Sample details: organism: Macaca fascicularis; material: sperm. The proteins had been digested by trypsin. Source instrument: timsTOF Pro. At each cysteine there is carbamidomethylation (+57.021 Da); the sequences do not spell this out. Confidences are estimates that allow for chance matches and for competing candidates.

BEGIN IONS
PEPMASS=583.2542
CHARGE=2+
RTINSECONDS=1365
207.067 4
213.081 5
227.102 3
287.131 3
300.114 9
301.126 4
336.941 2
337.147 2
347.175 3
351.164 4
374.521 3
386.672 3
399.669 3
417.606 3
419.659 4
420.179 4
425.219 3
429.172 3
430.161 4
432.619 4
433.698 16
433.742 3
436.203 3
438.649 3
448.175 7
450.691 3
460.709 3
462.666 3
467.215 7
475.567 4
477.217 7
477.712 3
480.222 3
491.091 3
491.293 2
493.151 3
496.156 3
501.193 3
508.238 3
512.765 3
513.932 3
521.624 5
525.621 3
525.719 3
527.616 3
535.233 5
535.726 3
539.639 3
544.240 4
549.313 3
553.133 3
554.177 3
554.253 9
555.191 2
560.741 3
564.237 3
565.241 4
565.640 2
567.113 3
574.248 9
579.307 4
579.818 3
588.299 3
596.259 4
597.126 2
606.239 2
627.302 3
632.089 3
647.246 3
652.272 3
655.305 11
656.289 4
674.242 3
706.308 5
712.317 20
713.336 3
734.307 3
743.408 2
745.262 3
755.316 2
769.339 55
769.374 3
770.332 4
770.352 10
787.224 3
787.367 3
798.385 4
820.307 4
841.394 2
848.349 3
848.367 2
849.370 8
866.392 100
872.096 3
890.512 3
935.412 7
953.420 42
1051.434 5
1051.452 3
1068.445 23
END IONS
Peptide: PDSPGGTSYER, almost certain
Modified residues: none
Molecular formula: C48H72N14O20
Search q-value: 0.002
Observed mass: 1164.494 Da
Residues whose order the peaks leave open: Y9-R11
Fragment assignments:
| m/z | ion |
|---|---|
| 213.081 | b2 |
| 287.131 | y2-NH3 |
| 300.114 | b3 |
| 433.698 | y8++ |
| 467.215 | y3 |
| 477.217 | y9++ |
| 525.719 | y10-H2O++ |
| 554.253 | y4 |
| 574.248 | precursor-H2O++ |
| 655.305 | y5 |
| 712.317 | y6 |
| 769.339 | y7 |
| 849.370 | y8-NH3 |
| 866.392 | y8 |
| 935.412 | y9-H2O |
| 953.420 | y9 |
| 1051.434 | y10-NH3 |
| 1068.445 | y10 |